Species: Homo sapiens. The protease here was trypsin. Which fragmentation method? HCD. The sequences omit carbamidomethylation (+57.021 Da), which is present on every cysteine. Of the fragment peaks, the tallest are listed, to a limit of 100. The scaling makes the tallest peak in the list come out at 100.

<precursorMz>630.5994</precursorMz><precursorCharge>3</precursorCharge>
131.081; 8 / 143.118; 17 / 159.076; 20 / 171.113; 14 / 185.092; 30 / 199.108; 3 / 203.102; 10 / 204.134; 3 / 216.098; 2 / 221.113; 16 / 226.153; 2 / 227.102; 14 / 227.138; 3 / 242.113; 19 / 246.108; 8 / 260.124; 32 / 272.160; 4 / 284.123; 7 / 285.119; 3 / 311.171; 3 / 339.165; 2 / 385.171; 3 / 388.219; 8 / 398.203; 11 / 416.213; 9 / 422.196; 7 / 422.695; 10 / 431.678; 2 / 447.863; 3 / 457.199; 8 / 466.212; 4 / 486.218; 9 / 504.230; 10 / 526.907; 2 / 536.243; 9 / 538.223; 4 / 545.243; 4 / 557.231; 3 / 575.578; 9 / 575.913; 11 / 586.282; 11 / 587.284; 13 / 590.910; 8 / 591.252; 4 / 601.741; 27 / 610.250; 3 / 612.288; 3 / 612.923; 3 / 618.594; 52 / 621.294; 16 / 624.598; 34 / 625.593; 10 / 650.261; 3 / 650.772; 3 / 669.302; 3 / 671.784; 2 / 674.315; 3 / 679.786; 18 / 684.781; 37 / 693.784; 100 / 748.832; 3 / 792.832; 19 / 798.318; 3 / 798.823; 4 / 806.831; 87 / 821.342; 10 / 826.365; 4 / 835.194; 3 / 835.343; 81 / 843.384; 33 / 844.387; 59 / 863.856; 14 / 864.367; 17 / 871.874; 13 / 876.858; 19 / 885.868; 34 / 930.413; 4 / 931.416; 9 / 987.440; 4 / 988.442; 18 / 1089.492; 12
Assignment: CDNCRRPGGEPSPEGTT [0.99]
Intensity explained: 53% | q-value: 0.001 | From protein: Fibronectin (FN1, P02751) | Observed mass: 1888.776 Da | Cleavage: one end was not made by the enzyme | Stretches of unproven order: C1-R6, P7-E10, P13-E14
Fragment matches: y2 at 221.11; y5 at 504.23; b6^2 at 431.68; b10^2 at 601.74; b11^2 at 650.26; b12^2 at 693.78; b14^2 at 806.83; b15^2 at 835.34; b16^2 at 885.87; y2-H2O at 203.10; y3-H2O at 260.12; y5-H2O at 486.22; b12-H2O^2 at 684.78; b14-NH3^2 at 798.32; b16-H2O^2 at 876.86; precursor-H2O^3 at 624.60; internal GT-CO at 131.08; internal GT at 159.08; internal PS at 185.09; internal EP-CO at 199.11; internal EP at 227.10; internal GEP at 284.12; internal PEGT at 385.17; internal NCRR at 587.28; b14-NH3^2 iso1 at 798.82